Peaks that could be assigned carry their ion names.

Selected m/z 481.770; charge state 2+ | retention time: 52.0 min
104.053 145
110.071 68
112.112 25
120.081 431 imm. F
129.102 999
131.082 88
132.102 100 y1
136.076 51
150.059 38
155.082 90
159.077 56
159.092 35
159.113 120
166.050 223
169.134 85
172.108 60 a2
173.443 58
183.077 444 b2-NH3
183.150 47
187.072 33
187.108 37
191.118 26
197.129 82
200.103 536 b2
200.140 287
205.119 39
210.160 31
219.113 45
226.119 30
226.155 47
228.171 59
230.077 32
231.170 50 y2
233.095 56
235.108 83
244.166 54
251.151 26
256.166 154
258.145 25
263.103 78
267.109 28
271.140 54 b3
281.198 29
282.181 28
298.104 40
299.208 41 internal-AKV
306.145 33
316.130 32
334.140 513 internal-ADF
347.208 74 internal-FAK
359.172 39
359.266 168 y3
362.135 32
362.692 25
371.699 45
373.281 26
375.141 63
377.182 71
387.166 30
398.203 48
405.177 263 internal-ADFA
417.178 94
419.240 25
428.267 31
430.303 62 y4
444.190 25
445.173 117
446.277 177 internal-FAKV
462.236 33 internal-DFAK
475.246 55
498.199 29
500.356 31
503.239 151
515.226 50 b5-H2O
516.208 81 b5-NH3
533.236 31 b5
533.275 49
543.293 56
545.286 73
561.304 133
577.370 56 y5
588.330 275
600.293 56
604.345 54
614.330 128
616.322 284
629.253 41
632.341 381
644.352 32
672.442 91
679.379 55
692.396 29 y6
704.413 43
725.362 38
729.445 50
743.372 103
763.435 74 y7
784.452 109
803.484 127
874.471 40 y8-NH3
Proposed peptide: AQADFAKVL
Match confidence: 99%
Modified residues: none
Monoisotopic mass: 961.5233 Da
Explained intensity: 34%
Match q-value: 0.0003
Source protein: AH receptor-interacting protein (AIP, O00170)
Precursor neutral mass: 961.525 Da
Order taken from the database: A1-Q2

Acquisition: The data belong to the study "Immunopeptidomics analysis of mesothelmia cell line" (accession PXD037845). The sample was prepared from Homo sapiens. The workflow contained no protease digestion step. What were the spectra measured on? Orbitrap Fusion.